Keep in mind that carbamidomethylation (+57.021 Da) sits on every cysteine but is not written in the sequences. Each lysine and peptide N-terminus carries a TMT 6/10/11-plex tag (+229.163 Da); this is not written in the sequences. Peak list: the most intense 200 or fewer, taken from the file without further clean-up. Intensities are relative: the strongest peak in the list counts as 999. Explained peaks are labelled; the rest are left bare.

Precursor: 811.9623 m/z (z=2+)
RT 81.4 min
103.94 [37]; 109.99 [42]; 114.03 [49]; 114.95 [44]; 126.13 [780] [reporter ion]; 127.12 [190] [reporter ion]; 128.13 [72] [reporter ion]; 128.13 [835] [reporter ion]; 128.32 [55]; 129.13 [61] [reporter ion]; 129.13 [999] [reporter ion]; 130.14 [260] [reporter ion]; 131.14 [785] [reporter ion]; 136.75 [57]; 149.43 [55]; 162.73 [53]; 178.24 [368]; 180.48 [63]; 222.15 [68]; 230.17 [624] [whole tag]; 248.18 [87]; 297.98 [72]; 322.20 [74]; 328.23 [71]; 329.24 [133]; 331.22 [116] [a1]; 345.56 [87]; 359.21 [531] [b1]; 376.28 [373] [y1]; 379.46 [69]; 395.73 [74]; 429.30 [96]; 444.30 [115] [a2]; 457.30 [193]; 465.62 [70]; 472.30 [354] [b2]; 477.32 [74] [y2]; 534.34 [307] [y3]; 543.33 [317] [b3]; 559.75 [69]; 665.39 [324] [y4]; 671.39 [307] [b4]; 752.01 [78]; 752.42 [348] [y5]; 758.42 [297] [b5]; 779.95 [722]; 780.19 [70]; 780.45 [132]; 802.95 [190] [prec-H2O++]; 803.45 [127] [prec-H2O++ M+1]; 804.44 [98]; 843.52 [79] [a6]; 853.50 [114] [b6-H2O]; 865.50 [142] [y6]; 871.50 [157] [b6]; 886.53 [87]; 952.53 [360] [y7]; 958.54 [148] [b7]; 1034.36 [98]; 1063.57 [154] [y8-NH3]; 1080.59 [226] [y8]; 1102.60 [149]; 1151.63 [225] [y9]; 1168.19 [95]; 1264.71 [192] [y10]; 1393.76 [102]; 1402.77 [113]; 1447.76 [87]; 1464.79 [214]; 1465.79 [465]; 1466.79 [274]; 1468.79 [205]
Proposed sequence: ELAQSLSMGTK, probability 99%
PTMs: only the fixed ones; Chemical formula: C64[13C]8H125N15[15N]2O22S; Theoretical neutral mass: 1621.9115 Da; Error: -0.9 ppm; Intensity explained: 67%; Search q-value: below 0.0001; Residues whose order the peaks leave open: none

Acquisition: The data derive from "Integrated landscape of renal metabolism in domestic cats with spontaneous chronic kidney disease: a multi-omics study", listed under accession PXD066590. The sample derives from Felis catus. The study profiles metabolic reprogramming in the kidneys of domestic cats with spontaneous chronic kidney disease, comparing healthy controls, early-stage (IRIS 1/2) and late-stage (IRIS 3/4) CKD. Renal cortex and medulla proteomes were measured with TMT 6-plex multiplexing, with pooled reference channels in every set, alongside serum metabolomics and tissue RNA-seq. Recorded for this sample: material: kidney medulla. Digestion was done with trypsin. For these measurements the instrument was Orbitrap Fusion Lumos.